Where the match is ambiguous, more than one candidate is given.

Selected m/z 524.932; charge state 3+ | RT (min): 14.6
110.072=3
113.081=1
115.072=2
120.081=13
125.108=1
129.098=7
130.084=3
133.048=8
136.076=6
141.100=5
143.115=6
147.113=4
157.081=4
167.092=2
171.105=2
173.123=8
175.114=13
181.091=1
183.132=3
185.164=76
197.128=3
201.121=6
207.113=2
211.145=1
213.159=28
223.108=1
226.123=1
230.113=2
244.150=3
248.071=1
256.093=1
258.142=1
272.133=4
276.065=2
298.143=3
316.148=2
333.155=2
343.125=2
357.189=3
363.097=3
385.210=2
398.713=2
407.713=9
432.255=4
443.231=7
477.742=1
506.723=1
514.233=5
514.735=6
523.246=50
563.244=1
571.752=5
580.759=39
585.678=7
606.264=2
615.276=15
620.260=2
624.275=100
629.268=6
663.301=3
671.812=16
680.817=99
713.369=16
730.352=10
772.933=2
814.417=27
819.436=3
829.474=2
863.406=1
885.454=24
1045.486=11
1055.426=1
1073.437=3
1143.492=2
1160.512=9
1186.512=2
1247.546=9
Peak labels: 432.255 [y4]; 713.369 [y6 +SH(cam)]; 357.189 [y6++]; 814.417 [y7 +T]; 407.713 [y7++]; 885.454 [y8 +A]; 443.231 [y8++]; 1045.486 [y9 +C(cam)]; 523.246 [y9++]; 1160.512 [y10 +D]; 580.759 [y10++]; 1247.546 [y11 +S]; 624.275 [y11++]; 680.817 [y12++ +L]; 730.352 [y13++ +V]; 213.159 [b2 +LV]; 514.735 [y9-NH3++]; 1143.492 [y10-NH3]; 571.752 [y10-H2O++]; 615.276 [y11-H2O++]; 671.812 [y12-H2O++]; 185.164 [a2]; 201.121 [int LS]; 248.071 [int DC(cam)-CO]; 276.065 [int DC(cam)]; 316.148 [int LSD]; 363.097 [int SDC(cam)]; 110.072 [imm. H]
Top hit: LVLSDC(cam)ATSH(cam)GSLR, probability 70%; alternatively other, probability 30%
Observed mass: 1571.774 Da

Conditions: The sample analysed here came from Homo sapiens. Sample conditions: material: amniotic fluid. Enzyme: trypsin. MS/MS acquired on Orbitrap Exploris 480.